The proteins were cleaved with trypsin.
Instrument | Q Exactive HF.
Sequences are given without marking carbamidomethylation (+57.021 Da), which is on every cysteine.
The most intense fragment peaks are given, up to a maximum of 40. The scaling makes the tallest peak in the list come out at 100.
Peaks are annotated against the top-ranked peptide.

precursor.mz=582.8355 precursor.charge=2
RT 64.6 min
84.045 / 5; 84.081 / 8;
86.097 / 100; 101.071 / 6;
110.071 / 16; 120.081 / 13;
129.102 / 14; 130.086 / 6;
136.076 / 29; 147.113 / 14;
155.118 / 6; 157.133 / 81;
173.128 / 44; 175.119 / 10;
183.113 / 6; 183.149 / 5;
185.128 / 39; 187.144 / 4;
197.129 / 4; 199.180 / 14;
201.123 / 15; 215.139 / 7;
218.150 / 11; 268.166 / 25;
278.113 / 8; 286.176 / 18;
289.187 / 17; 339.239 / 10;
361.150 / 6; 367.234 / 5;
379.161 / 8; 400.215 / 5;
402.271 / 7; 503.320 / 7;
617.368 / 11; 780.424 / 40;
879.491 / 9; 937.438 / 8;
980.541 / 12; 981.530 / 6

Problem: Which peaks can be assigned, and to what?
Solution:
| m/z | ion |
|---|---|
| 147.113 | y1 +K |
| 218.150 | y2 +A |
| 289.187 | y3 +A |
| 402.271 | y4 +L |
| 503.320 | y5 +T |
| 780.424 | y7 +YN |
| 879.491 | y8 +V |
| 980.541 | y9 +T |
| 185.128 | b2 +AL |
| 286.176 | b3 +T |
| 129.102 | y1-H2O |
| 130.086 | y1-NH3 |
| 201.123 | y2-NH3 |
| 268.166 | b3-H2O |
| 367.234 | b4-H2O |
| 157.133 | a2 |
| 187.144 | internal-LT-CO |
| 197.129 | internal-LT-H2O |
| 215.139 | internal-LT |
| 278.113 | internal-YN |
| 361.150 | internal-YNT-H2O |
| 379.161 | internal-YNT |
| 400.215 | internal-NTLA |
| 84.081 | imm K-NH3 |
| 86.097 | imm L/I |
| 136.076 | imm Y |

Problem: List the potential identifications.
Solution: ALTVYNTLAAK [almost certain]

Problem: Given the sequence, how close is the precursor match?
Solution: Using the theoretical m/z of 582.8348, one obtains an error of +1.2 ppm.

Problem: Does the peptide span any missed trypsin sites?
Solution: None.

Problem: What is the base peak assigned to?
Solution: m/z 86.097: imm L/I, the immonium ion of leucine or isoleucine.

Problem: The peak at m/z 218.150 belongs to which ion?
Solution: Peak m/z 218.150 -> y2: the last 2 residues (AK), charge 1+.